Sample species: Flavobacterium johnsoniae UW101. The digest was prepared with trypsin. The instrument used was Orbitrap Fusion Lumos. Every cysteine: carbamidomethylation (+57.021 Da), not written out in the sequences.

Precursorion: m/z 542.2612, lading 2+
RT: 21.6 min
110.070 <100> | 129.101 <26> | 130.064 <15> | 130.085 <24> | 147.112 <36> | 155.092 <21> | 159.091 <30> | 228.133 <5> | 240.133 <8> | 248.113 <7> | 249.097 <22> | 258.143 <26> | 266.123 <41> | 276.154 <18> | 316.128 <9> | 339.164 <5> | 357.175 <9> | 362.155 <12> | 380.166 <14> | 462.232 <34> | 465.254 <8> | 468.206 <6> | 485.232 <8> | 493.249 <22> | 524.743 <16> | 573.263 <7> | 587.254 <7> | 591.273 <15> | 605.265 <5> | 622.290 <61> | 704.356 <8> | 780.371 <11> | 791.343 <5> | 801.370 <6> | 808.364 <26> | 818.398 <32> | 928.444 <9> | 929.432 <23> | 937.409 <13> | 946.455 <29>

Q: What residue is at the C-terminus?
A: Lysine (K)

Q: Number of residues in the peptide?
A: Number of residues: 8.

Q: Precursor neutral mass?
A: The neutral mass is 1082.508 Da, from (m/z − 1.00728) × 2.

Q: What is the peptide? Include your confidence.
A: HQNIEWEK, probability 0.99

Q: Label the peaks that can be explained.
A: 110.070 (Imm-H) | 129.101 (y_1-18) | 130.085 (y_1-17) | 147.112 (y_1) | 159.091 (Imm-W) | 228.133 (int(NI)) | 248.113 (b_2-18) | 249.097 (b_2-17) | 258.143 (y_2-18) | 266.123 (b_2) | 276.154 (y_2) | 316.128 (int(EW)) | 339.164 (int(NIE-18)) | 357.175 (int(NIE)) | 362.155 (b_3-18) | 380.166 (b_3) | 462.232 (y_3) | 465.254 (a_4) | 485.232 (int(QNIE)) | 493.249 (b_4) | 573.263 (y_4-18) | 591.273 (y_4) | 605.265 (b_5-17) | 622.290 (b_5) | 704.356 (y_5) | 780.371 (a_6) | 791.343 (b_6-17) | 801.370 (y_6-17) | 808.364 (b_6) | 818.398 (y_6) | 928.444 (y_7-18) | 929.432 (y_7-17) | 937.409 (b_7) | 946.455 (y_7)

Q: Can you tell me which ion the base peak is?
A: m/z 110.070 = Imm-H; the immonium ion of histidine.